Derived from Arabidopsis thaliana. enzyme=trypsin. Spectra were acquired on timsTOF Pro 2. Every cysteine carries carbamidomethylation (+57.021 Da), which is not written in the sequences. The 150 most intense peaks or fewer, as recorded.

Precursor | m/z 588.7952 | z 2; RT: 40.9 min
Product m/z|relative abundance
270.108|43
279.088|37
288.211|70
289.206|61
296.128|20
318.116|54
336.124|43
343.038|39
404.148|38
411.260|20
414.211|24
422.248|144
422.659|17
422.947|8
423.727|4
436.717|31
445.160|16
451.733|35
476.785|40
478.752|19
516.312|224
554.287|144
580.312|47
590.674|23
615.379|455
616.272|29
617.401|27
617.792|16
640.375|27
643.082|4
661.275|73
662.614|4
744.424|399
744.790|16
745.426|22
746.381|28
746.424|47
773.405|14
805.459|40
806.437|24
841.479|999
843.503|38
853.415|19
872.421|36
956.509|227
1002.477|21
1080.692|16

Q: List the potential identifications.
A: GYDPEVIDIR, 0.99

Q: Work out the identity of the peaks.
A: 516.31: y4 | 615.38: y5 +V | 744.42: y6 +E | 841.48: y7 +P | 956.51: y8 +D | 478.75: y8^2+ | 336.12: b3 +GYD | 661.28: b6 +PEV | 1002.48: b9 +IDI | 745.43: y6 M+1

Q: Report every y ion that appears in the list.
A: y4, y5, y6, y7 and y8.

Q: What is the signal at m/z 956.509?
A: At m/z 956.509: y8, corresponding to the last 8 residues (DPEVIDIR), charge 1+.